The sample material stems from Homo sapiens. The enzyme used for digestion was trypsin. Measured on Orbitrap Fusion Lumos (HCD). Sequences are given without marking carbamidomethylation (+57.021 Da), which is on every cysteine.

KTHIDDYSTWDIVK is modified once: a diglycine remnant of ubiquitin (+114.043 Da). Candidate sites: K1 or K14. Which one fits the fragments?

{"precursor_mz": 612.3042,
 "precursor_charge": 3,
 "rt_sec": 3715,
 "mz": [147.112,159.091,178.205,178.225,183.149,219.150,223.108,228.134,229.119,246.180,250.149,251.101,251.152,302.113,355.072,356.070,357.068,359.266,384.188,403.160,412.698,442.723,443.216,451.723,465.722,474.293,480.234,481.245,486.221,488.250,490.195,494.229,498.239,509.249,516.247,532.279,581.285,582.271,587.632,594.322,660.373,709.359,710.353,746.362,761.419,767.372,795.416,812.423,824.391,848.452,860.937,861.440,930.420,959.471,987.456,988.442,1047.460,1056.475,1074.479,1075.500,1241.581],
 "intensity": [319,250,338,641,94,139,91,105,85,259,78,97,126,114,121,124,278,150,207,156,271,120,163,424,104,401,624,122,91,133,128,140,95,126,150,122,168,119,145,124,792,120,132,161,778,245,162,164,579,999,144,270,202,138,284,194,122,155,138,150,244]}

The modification is located at K1, i.e. K(gg)THIDDYSTWDIVK. K1, not K14, is consistent with y5 at 660.373, y6 at 761.419 and y7 at 848.452.

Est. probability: 99%
Peak annotations:
| m/z | ion |
|---|---|
| 147.112 | y1 |
| 246.180 | y2 |
| 359.266 | y3 |
| 474.293 | y4 |
| 660.373 | y5 |
| 761.419 | y6 |
| 848.452 | y7 |
| 1241.581 | y10 |
| 746.362 | y12^2 |
| 481.245 | b3 |
| 709.359 | b5 |
| 824.391 | b6 |
| 412.698 | b6^2 |
| 987.456 | b7 |
| 494.229 | b7^2 |
| 1074.479 | b8 |
| 1056.475 | b8-H2O |
| 223.108 | int YS-CO |
| 229.119 | int ID |
| 251.101 | int YS |
| 251.152 | int HI |
| 302.113 | int WD |
| 403.160 | int TWD |
| 490.195 | int STWD |
| 516.247 | int TWDI |
| 159.091 | immonium W |